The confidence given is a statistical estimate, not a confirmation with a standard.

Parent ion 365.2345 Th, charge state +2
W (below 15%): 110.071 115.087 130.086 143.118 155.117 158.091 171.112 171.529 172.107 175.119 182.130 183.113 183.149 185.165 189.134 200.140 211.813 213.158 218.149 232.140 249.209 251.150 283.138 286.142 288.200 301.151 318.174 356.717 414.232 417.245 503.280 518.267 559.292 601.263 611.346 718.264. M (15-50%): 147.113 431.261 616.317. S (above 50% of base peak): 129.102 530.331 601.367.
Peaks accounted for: 129.102 y1-H2O; 130.086 y1-NH3; 143.118 int. AV-CO; 147.113 y1; 171.112 int. AV; 182.130 b2-H2O; 183.113 b2-NH3; 200.140 b2; 414.232 y5-NH3; 431.261 y5; 530.331 y6; 601.367 y7
What it could be:
1. KAVGGLGK | 85%
2. other | 15%
Modified residues: none
Molecular formula: C32H60N10O9
Explained intensity: 70%
Backbone bonds with an ion: 4 of 7
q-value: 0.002
Protein: Dermcidin (DCD, P81605)
Location: 75-82

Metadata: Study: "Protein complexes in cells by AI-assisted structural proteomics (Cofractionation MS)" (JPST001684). Taxonomy: Bacillus subtilis subsp. subtilis str. 168. Recorded for this sample: strain: 168. For digestion, trypsin was used. Instrument of acquisition: Q Exactive.